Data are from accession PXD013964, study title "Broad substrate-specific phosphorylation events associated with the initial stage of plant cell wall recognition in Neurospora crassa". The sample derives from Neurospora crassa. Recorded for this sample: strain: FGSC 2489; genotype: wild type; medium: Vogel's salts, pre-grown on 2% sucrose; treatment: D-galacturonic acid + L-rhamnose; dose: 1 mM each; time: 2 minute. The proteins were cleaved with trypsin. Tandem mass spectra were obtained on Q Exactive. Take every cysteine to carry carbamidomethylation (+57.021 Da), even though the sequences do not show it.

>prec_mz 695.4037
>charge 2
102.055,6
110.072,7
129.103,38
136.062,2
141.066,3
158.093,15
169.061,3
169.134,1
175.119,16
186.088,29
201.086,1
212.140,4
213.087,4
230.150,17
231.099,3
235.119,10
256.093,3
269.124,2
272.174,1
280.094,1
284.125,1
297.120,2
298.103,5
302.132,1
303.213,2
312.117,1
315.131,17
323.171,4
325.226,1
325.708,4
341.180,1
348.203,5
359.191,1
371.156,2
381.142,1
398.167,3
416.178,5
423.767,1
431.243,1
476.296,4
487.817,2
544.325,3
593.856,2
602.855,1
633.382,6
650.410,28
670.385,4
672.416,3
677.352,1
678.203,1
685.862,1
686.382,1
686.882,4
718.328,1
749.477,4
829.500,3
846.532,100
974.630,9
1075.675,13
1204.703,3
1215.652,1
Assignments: y1 = 175.119; y2 = 303.213; y5 = 650.410; y6 = 749.477; y7 = 846.532; y7 2+ = 423.767; y8 = 974.630; y8 2+ = 487.817; y9 = 1075.675; y10 = 1204.703; y10 2+ = 602.855; b2 = 186.088; b3 = 315.131; b4 = 416.178; y5-NH3 = 633.382; y7-NH3 = 829.500; y10-H2O 2+ = 593.856; b2-NH3 = 169.061; b3-H2O = 297.120; b3-NH3 = 298.103; b4-H2O = 398.167; a2 = 158.093; precursor-NH3 2+ = 686.882; int(AE) = 201.086; int(TK-H2O) = 212.140; int(ET-H2O) = 213.087; int(TK) = 230.150; int(ET) = 231.099; int(PH) = 235.119; int(KPV) = 325.226; int(ETK-H2O) = 341.180; int(PHI) = 348.203; int(ETK) = 359.191; int(PVPH) = 431.243; int(PHIK) = 476.296; int(PVPHI) = 544.325; int(PVPHIK) = 672.416; imm. E = 102.055; imm. H = 110.072
Possible peptides:
1. NAETKPVPHIKR, very strong, 99%
Calculated mass: 1388.7888 Da
Precursor mass error: +2.9 ppm
Bond coverage: 8 of 11
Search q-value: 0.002
Taxon: Neurospora crassa
Measured neutral mass: 1388.793 Da
Residues whose order the peaks leave open: N1-A2, P8-I10